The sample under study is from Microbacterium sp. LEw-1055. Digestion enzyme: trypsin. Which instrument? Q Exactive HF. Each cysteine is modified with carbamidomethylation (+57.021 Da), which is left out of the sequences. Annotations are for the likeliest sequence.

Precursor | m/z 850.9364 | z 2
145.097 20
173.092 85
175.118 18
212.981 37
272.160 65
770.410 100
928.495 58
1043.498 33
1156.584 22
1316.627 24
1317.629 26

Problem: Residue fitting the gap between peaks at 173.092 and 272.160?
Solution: Taking the difference yields 99.068, in agreement with valine (V), residue mass 99.068.

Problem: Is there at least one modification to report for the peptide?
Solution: No.

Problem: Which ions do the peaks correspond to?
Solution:
ion	m/z
y1 +R	175.118
y8	770.410
y10 +SA	928.495
y11 +D	1043.498
y13 +CL	1316.627
b2 +TA	173.092
b3 +V	272.160
b12	1156.584
a2	145.097
y13 13C	1317.629

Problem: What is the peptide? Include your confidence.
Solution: TAVICLDSAPGAEVAAR
Chance of being right: 99%

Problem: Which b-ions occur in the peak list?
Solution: b2, b3 and b12.

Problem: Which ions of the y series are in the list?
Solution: y1, y8, y10, y11 and y13.

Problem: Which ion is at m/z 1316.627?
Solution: Ion y13 is the peak at m/z 1316.627: the last 13 residues (CLDSAPGAEVAAR), charge 1+.